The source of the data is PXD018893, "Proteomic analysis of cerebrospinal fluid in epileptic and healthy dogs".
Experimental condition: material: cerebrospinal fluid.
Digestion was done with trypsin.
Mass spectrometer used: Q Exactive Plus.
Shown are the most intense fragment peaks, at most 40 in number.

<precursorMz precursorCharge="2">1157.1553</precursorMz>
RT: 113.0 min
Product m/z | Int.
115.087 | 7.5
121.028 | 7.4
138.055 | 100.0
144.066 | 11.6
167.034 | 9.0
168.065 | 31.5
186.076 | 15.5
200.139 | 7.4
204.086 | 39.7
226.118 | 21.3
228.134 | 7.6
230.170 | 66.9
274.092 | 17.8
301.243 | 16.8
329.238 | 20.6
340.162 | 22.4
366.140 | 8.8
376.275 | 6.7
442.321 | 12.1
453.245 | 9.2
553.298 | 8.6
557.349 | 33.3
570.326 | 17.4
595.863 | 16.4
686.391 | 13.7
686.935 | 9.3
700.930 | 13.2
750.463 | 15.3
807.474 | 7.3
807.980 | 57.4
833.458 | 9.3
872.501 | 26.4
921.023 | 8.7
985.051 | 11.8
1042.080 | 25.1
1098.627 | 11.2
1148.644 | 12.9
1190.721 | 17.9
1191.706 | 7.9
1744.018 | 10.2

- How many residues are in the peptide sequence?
  Its length is 16 residues.

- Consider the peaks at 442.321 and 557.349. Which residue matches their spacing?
  The residue mass of aspartate (D) is 115.027, which matches the gap of 115.028.

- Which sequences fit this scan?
  (+229.16)-VLDEFK(+229.16)PLVDEPQNLV
How sure: 99%
Not ruled out: n/a

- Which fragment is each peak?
  200.139 is internal NL-CO, 226.118 is internal PQ, 228.134 is internal NL, 230.170 is tag ion, 301.243 is a1, 329.238 is b1, 340.162 is internal PQN, 442.321 is b2, 453.245 is internal PQNL, 553.298 is y5-NH3, 557.349 is b3, 570.326 is y5, 686.391 is b4, 700.930 is b8(2+), 750.463 is b9(2+), 807.980 is b10(2+), 833.458 is b5, 872.501 is b11(2+), 921.023 is b12(2+), 985.051 is b13(2+), 1042.080 is b14(2+), 1098.627 is b15(2+), 1148.644 is precursor-NH3(2+), 1190.721 is b6

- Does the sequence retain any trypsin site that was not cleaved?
  There are none.

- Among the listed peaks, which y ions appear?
  y5.

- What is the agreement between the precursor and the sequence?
  m/z calculated: 1157.1589. Resulting error: -3.2 ppm.

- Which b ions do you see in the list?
  b1, b2, b3, b4, b5, b6, b8, b9, b10, b11, b12, b13, b14 and b15.